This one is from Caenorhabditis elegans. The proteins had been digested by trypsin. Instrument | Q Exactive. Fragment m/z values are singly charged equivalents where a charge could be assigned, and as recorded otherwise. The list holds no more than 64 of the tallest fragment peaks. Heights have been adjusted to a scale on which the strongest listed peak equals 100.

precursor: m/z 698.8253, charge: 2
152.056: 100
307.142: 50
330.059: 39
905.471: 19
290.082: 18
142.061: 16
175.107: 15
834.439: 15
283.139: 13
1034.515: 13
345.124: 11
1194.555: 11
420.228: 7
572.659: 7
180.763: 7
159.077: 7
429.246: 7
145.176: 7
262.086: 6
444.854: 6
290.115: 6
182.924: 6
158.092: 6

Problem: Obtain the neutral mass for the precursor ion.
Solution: 1395.636 Da, where the mass equals 2 times (m/z − 1.00728).

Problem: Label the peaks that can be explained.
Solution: 307.142 (y2), 420.228 (y3), 834.439 (y7), 905.471 (y8), 1034.515 (y9), 1194.555 (y10), 290.115 (y2-NH3), 345.124 (b3-H2O), 175.107 (a2)

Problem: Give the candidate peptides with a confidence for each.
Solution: TTC(cam)EAEATLIC(cam)K - 99%

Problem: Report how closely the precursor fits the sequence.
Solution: Referenced to the computed m/z of 698.8260, the error is -1.0 ppm.

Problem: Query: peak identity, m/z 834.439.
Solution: The ion at m/z 834.439 is y7, corresponding to the last 7 residues (EATLICK), charge 1+.

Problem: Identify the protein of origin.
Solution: C-type lectin domain-containing protein (clec-151, Q19313), residues 88 to 99; it is shared, with other genes numbering 1.

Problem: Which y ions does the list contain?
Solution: y2, y3, y7, y8, y9 and y10.